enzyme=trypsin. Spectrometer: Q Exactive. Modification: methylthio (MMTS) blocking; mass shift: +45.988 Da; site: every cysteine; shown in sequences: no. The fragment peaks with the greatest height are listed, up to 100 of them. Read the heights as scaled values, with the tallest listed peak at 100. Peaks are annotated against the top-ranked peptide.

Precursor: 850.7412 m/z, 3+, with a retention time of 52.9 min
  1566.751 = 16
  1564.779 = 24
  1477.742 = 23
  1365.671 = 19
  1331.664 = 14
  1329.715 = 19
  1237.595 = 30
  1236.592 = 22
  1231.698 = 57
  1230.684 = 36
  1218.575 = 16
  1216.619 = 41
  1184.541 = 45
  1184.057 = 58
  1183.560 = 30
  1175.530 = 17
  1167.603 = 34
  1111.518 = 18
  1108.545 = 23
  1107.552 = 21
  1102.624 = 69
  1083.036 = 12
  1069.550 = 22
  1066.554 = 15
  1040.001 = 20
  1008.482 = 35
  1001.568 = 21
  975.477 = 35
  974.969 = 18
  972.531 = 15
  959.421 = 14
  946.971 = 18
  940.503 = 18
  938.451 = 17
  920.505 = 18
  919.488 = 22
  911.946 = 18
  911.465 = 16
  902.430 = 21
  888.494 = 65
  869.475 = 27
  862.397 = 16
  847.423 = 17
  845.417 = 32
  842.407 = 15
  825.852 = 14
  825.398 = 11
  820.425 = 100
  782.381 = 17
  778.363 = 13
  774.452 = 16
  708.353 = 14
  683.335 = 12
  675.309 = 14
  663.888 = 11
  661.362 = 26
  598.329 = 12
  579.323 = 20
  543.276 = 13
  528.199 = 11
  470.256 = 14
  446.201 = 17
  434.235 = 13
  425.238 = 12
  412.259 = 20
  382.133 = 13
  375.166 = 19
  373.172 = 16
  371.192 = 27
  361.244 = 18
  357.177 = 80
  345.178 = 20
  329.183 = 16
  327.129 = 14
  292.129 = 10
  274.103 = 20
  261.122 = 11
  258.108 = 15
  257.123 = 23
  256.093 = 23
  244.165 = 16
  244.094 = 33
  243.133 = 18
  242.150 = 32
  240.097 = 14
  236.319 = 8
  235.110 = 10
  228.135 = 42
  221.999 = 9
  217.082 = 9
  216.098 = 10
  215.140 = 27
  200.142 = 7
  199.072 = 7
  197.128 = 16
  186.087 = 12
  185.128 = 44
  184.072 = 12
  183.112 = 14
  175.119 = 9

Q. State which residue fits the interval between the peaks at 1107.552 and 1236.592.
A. For a gap of 129.040, the match is glutamate (E), with residue mass 129.043.

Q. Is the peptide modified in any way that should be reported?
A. No, none to report.

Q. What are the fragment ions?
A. 361.24 [y3+], 579.32 [y5+], 708.35 [y6+], 845.42 [y7+], 1008.48 [y8+], 1107.55 [y9+], 1236.59 [y10+], 1477.74 [y12+], 1564.78 [y13+], 974.97 [y17++], 1111.52 [y20++], 1183.56 [y22++], 185.13 [b2+], 242.15 [b3+], 329.18 [b4+], 1218.58 [y10-H2O+], 902.43 [y15-NH3++], 975.48 [y17++ isotope], 1184.06 [y22++ isotope], 1237.60 [y10+ isotope]

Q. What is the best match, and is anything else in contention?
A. AIGSGSEGAQQSLQEVYHESMTLK
Est. probability: 99%

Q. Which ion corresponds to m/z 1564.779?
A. That peak, m/z 1564.779, is y13+: the last 13 residues (SLQEVYHESMTLK), charge 1+.